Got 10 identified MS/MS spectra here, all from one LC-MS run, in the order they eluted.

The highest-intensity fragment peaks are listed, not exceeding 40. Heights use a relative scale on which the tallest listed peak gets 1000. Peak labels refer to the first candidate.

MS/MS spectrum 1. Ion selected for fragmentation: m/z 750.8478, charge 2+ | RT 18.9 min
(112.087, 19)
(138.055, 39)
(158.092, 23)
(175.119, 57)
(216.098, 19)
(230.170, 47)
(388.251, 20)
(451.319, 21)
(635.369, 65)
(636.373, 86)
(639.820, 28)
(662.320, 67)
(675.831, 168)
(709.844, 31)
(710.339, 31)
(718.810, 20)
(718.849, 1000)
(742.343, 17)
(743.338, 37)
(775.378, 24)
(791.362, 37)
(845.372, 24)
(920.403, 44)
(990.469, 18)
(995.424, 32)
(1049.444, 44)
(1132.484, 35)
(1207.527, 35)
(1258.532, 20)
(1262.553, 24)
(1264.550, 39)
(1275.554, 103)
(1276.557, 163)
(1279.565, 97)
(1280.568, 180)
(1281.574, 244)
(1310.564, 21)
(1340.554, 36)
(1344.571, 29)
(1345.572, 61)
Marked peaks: 175.119: y1 +R, 662.320: y6, 791.362: y7 +E, 920.403: y8 +E, 1049.444: y9 +E, 710.339: b3 +[TMTpro]-M[Oxidation]EE, 158.092: y1-NH3, 775.378: b4-CH4SO, 990.469: b6-CH4SO, 718.849: precursor-CH4SO++, 112.087: imm. R-NH3
Peptide: [TMTpro]-M[Oxidation]EEESQSQGR, 90%
PTMs: a TMTpro tag on the N-terminus and oxidation on M1; Chemical formula: C52[13C]7H98N16[15N]2O25S; Calculated mass: 1499.6847 Da; Precursor error: -2.4 ppm; Species: Homo sapiens; Neutral mass: 1499.681 Da

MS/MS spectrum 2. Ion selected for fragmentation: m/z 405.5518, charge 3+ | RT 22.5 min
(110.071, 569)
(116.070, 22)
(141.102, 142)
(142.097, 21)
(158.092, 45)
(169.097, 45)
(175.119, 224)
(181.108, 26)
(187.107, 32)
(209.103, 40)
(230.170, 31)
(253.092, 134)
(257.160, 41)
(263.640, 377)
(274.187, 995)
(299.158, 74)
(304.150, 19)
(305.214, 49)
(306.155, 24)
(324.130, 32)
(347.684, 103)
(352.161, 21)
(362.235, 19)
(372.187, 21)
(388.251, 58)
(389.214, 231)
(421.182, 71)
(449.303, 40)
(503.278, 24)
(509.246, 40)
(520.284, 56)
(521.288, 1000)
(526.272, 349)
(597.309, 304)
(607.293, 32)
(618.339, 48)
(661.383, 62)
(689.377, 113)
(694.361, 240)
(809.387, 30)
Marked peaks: 175.119: y1 +R, 274.187: y2 +V, 389.214: y3 +D, 526.272: y4 +H, 263.640: y4++, 597.309: y5 +A, 299.158: y5++, 694.361: y6 +P, 347.684: y6++, 809.387: y7 +D, 521.288: b2 +[TMTpro]-TD, 618.339: b3 +P, 689.377: b4 +A, 158.092: y1-NH3, 257.160: y2-NH3, 372.187: y3-NH3, 509.246: y4-NH3, 503.278: b2-H2O, 661.383: a4, 141.102: internal PA-CO, 169.097: internal PA, 181.108: internal AH-CO, 209.103: internal AH, 253.092: internal HD, 306.155: internal PAH, 324.130: internal AHD, 352.161: internal HDV, 421.182: internal DPAH, 110.071: imm. H, 305.214: cleaved tag
Peptide: [TMTpro]-TDPAHDVR, 99%
PTMs: a TMTpro tag on the N-terminus; Chemical formula: C45[13C]7H84N14[15N]2O17; Calculated mass: 1213.6376 Da; Precursor error: -3.3 ppm; Species: Homo sapiens; Neutral mass: 1213.634 Da

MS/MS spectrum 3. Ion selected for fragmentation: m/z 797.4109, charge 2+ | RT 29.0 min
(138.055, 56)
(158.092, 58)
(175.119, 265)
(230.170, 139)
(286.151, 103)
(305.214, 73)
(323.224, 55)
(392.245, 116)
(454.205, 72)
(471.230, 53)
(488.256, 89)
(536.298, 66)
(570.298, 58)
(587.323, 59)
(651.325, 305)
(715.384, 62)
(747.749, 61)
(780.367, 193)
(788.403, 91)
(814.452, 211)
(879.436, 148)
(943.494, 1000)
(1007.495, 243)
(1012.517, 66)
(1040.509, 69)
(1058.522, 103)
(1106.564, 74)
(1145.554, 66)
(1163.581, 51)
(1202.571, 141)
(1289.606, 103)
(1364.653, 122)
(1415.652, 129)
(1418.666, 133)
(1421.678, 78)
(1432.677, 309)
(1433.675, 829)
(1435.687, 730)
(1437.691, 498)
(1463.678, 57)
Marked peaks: 175.119: y1 +R, 488.256: y4 +GQQ, 587.323: y5 +V, 715.384: y6 +Q, 814.452: y7 +V, 943.494: y8 +E, 1058.522: y9 +D, 1145.554: y10 +S, 1202.571: y11 +G, 392.245: b1 +[TMTpro]-S, 536.298: b3 +GS, 651.325: b4 +D, 780.367: b5 +E, 879.436: b6 +V, 1007.495: b7 +Q, 1106.564: b8 +V, 1163.581: b9 +G, 158.092: y1-NH3, 286.151: y2-NH3, 471.230: y4-NH3, 570.298: y5-NH3, 1040.509: y9-H2O, 788.403: precursor-H2O++, 305.214: cleaved tag
Peptide: [TMTpro]-SGSDEVQVGQQR, 99%
PTMs: a TMTpro tag on the N-terminus; Chemical formula: C58[13C]7H109N19[15N]2O25; Calculated mass: 1592.8079 Da; Precursor error: -0.4 ppm; Species: Homo sapiens; Neutral mass: 1592.807 Da

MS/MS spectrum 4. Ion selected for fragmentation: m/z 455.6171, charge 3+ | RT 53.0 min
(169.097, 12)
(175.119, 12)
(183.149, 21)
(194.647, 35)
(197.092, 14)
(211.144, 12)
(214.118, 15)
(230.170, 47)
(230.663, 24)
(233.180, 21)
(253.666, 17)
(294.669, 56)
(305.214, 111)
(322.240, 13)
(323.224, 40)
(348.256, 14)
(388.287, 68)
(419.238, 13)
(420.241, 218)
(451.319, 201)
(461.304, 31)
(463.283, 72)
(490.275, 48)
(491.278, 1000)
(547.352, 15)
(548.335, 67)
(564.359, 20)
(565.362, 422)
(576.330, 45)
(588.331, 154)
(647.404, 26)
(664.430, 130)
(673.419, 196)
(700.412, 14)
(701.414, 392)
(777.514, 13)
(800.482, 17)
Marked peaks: 451.319: y1 +K[TMTpro], 565.362: y2 +N, 664.430: y3 +V, 777.514: y4 +I, 420.241: b1 +[TMTpro]-D, 491.278: b2 +A, 588.331: b3 +P, 701.414: b4 +I, 800.482: b5 +V, 547.352: y2-H2O, 548.335: y2-NH3, 647.404: y3-NH3, 463.283: a2, 673.419: a4, 169.097: internal AP, 183.149: internal PI-CO, 211.144: internal PI, 214.118: internal VN, 305.214: cleaved tag
Peptide: [TMTpro]-DAPIVNK[TMTpro], 99%
PTMs: a TMTpro tag on the N-terminus and a TMTpro tag on K7; Chemical formula: C49[13C]14H107N11[15N]4O17; Calculated mass: 1363.8320 Da; Precursor error: -1.9 ppm; Species: Homo sapiens; Neutral mass: 1363.829 Da

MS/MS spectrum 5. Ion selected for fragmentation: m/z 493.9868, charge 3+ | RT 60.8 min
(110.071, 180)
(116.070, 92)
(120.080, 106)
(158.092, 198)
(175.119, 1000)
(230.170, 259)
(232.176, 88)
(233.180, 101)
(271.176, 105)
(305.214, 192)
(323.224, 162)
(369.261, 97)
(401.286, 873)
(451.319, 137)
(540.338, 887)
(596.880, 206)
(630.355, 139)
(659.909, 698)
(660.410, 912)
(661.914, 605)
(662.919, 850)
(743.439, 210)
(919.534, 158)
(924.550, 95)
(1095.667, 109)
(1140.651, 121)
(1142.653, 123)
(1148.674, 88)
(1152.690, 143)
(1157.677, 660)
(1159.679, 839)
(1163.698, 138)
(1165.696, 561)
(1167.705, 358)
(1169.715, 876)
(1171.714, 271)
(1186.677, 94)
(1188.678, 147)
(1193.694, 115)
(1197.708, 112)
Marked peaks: 175.119: y1 +R, 401.286: y3 +LL, 630.355: y6 +GGD, 743.439: y7 +L, 369.261: b1++ +[TMTpro]-K[TMTpro], 540.338: b5++, 596.880: b6++ +L, 158.092: y1-NH3, 271.176: y2-NH3, 305.214: cleaved tag
Peptide: [TMTpro]-K[TMTpro]LGGDLLR, 99%
PTMs: a TMTpro tag on the N-terminus and a TMTpro tag on K1; Chemical formula: C54[13C]14H120N14[15N]4O17; Calculated mass: 1478.9430 Da; Precursor error: -3.0 ppm; Species: Homo sapiens; Neutral mass: 1478.939 Da

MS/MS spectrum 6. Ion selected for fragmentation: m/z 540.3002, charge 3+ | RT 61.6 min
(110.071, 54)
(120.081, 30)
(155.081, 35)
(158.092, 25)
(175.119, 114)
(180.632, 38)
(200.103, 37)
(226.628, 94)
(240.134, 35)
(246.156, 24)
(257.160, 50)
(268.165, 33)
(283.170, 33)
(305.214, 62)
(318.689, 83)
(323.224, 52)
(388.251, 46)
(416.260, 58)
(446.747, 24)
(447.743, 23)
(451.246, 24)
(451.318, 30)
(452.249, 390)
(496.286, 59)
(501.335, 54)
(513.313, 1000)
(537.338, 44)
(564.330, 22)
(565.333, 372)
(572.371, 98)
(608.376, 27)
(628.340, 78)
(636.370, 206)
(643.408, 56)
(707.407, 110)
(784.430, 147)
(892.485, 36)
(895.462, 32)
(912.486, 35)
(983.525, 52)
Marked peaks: 175.119: y1 +R, 246.156: y2 +A, 416.260: y4 +GL, 513.313: y5 +P, 257.160: y5++, 628.340: y6 +D, 784.430: y8 +GV, 912.486: y9 +Q, 983.525: y10 +A, 452.249: b1 +[TMTpro]-M[Oxidation], 565.333: b2 +L, 636.370: b3 +A, 707.407: b4 +A, 892.485: b6 +QG, 158.092: y1-NH3, 496.286: y5-NH3, 895.462: y9-NH3, 447.743: y9-H2O++, 501.335: b2-CH4SO, 572.371: b3-CH4SO, 643.408: b4-CH4SO, 537.338: a2, 608.376: a3, 155.081: internal PG, 200.103: internal AQ, 268.165: internal PGL, 305.214: cleaved tag
Peptide: [TMTpro]-M[Oxidation]LAAQGVDPGLAR, 99%
PTMs: a TMTpro tag on the N-terminus and oxidation on M1; Chemical formula: C63[13C]7H120N18[15N]2O21S; Calculated mass: 1617.8833 Da; Precursor error: -2.8 ppm; Species: Homo sapiens; Neutral mass: 1617.879 Da

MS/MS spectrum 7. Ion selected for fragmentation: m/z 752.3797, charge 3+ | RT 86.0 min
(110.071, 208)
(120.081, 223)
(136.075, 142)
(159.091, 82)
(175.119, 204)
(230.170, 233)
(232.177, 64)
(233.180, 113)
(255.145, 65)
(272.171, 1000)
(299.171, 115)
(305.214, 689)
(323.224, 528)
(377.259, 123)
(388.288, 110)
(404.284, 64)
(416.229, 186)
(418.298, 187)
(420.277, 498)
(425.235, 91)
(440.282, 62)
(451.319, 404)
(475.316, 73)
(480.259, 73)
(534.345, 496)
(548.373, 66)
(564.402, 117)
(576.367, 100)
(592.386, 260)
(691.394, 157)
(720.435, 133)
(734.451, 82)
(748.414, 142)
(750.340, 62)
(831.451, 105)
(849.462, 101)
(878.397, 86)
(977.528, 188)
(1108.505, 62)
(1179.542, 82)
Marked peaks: 175.119: y1 +R, 272.171: y2 +P, 750.340: y6, 878.397: y7 +Q, 1108.505: y9 +MV, 1179.542: y10 +A, 418.298: b1 +[TMTpro]-I, 475.316: b2 +G, 576.367: b3 +T, 691.394: b4 +D, 748.414: b5 +G, 849.462: b6 +T, 977.528: b7 +Q, 255.145: y2-NH3, 831.451: b6-H2O, 548.373: a3, 299.171: internal QVA, 120.081: imm. F, 305.214: cleaved tag
Peptide: [TMTpro]-IGTDGTQVAMVQFTDDPR, 99%
PTMs: a TMTpro tag on the N-terminus; Chemical formula: C90[13C]7H156N24[15N]2O33S; Calculated mass: 2254.1224 Da; Precursor error: -2.3 ppm; Species: Homo sapiens; Neutral mass: 2254.117 Da

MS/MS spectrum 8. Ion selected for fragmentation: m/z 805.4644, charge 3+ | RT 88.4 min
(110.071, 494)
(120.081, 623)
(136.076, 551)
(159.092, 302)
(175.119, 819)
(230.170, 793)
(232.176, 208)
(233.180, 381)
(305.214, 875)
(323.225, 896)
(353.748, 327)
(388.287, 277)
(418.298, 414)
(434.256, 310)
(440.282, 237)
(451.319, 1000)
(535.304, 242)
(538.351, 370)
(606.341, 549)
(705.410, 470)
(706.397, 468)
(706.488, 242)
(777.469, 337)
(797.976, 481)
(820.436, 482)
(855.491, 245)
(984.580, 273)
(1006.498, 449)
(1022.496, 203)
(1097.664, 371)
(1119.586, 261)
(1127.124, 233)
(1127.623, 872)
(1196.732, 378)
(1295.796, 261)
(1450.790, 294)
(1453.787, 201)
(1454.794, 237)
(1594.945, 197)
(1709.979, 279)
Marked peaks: 175.119: y1 +R, 706.488: y3 +VK[TMTpro], 353.748: y3++, 984.580: y5 +YD, 1097.664: y6 +L, 1196.732: y7 +V, 1295.796: y8 +V, 1594.945: y11 +GEL, 797.976: y11++, 1709.979: y12 +D, 855.491: y12++, 434.256: b1 +[TMTpro]-E, 535.304: b2 +T, 606.341: b3 +A, 705.410: b4 +V, 820.436: b5 +D, 1006.498: b7 +GE, 1119.586: b8 +L, 136.076: imm. Y, 305.214: cleaved tag
Peptide: [TMTpro]-ETAVDGELVVLYDVK[TMTpro]R, 99%
PTMs: a TMTpro tag on the N-terminus and a TMTpro tag on K15; Chemical formula: C96[13C]14H182N22[15N]4O33; Calculated mass: 2413.3714 Da; Precursor error: -0.0 ppm; Species: Homo sapiens; Neutral mass: 2413.371 Da

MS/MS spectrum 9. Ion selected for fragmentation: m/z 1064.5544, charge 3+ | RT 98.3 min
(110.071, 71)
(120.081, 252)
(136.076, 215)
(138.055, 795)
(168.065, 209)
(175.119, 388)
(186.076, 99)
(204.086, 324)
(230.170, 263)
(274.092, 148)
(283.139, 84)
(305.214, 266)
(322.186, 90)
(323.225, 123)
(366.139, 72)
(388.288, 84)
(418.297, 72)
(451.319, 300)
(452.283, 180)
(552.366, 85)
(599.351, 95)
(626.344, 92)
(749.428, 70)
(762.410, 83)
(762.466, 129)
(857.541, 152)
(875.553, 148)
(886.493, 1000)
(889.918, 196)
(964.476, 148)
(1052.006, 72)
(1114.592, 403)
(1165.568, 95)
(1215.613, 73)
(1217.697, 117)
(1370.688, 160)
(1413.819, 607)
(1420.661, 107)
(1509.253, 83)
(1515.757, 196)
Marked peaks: 175.119: y1 +R, 749.428: y6, 1217.697: y10, 1413.819: y12 +PV, 886.493: y15++ +SRD, 1114.592: y19++, 1215.613: y21++ +SD, 1370.688: y23++ +FY, 452.283: b1 +[TMTpro]-F, 599.351: b2 +F, 762.410: b3 +Y, 964.476: b5 +SD, 1420.661: b9, 889.918: b12++ +SRD, 1052.006: b15++ +PVQ, 1165.568: b17++ +LN, 1509.253: b23++, 120.081: imm. F, 136.076: imm. Y, 305.214: cleaved tag
Peptide: [TMTpro]-FFYSDQNVDSRDPVQLNLLYVQAR, 90%
PTMs: a TMTpro tag on the N-terminus; Chemical formula: C138[13C]7H220N36[15N]2O43; Calculated mass: 3190.6372 Da; Precursor error: +1.3 ppm; Neutral mass: 3190.641 Da

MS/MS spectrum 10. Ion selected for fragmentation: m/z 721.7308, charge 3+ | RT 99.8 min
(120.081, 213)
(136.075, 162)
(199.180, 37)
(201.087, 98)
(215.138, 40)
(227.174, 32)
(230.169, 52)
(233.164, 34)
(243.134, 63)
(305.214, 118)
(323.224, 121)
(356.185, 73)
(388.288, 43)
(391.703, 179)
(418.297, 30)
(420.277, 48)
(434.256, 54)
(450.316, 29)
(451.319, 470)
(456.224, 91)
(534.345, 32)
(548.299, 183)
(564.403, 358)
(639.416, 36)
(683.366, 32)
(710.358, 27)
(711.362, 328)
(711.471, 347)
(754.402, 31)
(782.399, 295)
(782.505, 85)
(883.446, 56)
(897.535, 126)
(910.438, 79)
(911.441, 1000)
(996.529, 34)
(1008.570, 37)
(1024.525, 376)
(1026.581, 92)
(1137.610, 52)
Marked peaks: 451.319: y1 +K[TMTpro], 564.403: y2 +L, 711.471: y3 +F, 782.505: y4 +A, 897.535: y5 +D, 1026.581: y6 +E, 434.256: b1 +[TMTpro]-E, 548.299: b2 +N, 711.362: b3 +Y, 782.399: b4 +A, 911.441: b5 +E, 1024.525: b6 +L, 1137.610: b7 +L, 1008.570: y6-H2O, 683.366: a3, 754.402: a4, 883.446: a5, 996.529: a6, 199.180: internal LL-CO, 201.087: internal AE, 215.138: internal EL-CO, 227.174: internal LL, 243.134: internal EL, 120.081: imm. F, 136.075: imm. Y, 305.214: cleaved tag
Peptide: [TMTpro]-ENYAELLEDAFLK[TMTpro], 99%
PTMs: a TMTpro tag on the N-terminus and a TMTpro tag on K13; Chemical formula: C87[13C]14H157N17[15N]4O30; Calculated mass: 2162.1756 Da; Precursor error: -2.3 ppm; Species: Homo sapiens; Neutral mass: 2162.171 Da

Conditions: The sample material stems from Homo sapiens. Enzymatic digestion was performed using trypsin. The peptide ions were fragmented by HCD; the mass spectrometer was Orbitrap Exploris 480.